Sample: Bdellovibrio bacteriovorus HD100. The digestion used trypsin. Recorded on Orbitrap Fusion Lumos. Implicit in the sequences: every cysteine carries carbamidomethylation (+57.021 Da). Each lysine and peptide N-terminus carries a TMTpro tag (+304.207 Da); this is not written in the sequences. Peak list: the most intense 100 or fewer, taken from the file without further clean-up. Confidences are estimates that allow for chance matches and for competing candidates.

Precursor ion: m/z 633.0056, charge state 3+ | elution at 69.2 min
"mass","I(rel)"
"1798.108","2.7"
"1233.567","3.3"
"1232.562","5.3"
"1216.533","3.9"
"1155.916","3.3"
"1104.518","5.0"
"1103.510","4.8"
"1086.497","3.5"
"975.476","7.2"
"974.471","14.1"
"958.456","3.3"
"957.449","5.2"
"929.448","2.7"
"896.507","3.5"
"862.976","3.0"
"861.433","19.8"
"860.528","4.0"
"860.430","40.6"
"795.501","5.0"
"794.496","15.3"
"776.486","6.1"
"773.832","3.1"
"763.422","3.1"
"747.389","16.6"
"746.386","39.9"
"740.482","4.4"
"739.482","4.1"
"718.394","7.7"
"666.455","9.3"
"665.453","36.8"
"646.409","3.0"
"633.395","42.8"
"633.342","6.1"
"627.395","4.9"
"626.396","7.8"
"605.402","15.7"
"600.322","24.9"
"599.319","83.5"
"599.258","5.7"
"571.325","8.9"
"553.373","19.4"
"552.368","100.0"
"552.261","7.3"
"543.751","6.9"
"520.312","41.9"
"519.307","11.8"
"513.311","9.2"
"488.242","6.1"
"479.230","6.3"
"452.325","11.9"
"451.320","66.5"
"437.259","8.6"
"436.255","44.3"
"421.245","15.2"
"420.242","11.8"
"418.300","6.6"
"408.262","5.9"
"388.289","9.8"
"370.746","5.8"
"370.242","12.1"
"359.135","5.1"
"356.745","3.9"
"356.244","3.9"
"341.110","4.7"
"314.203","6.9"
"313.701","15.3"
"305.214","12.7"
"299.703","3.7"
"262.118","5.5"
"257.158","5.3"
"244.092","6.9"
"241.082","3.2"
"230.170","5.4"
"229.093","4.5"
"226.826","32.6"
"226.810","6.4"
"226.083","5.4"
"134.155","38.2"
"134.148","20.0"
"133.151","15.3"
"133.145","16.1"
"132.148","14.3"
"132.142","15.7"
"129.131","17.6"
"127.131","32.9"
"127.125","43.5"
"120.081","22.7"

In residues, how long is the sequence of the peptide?
It has 10 residues.

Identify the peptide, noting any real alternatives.
MYFNNEELTK, 99%

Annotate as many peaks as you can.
[(552.368, "y2"), (599.319, "b2"), (451.320, "y1"), (436.255, "b1"), (127.125, "tag reporter"), (860.430, "b4"), (746.386, "b3"), (134.155, "tag reporter"), (665.453, "y3"), (127.131, "tag reporter"), (600.322, "b2 isotope"), (120.081, "immonium F"), (134.148, "tag reporter"), (861.433, "b4 isotope"), (553.373, "y2 isotope"), (129.131, "tag reporter"), (747.389, "b3 isotope"), (133.145, "tag reporter"), (132.142, "tag reporter"), (133.151, "tag reporter"), (794.496, "y4"), (132.148, "tag reporter"), (974.471, "b5"), (305.214, "whole tag"), (452.325, "y1 isotope"), (666.455, "y3 isotope"), (571.325, "a2"), (437.259, "b1 isotope"), (718.394, "a3"), (975.476, "b5 isotope"), (244.092, "NE internal"), (776.486, "y4-H2O"), (408.262, "a1"), (262.118, "FN internal"), (226.083, "NE-H2O internal"), (1232.562, "b7"), (957.449, "b5-NH3"), (795.501, "y4 isotope"), (1104.518, "b6 isotope"), (1103.510, "b6"), (229.093, "NN internal"), (1086.497, "b6-NH3"), (1233.567, "b7 isotope"), (958.456, "b5-NH3 isotope")]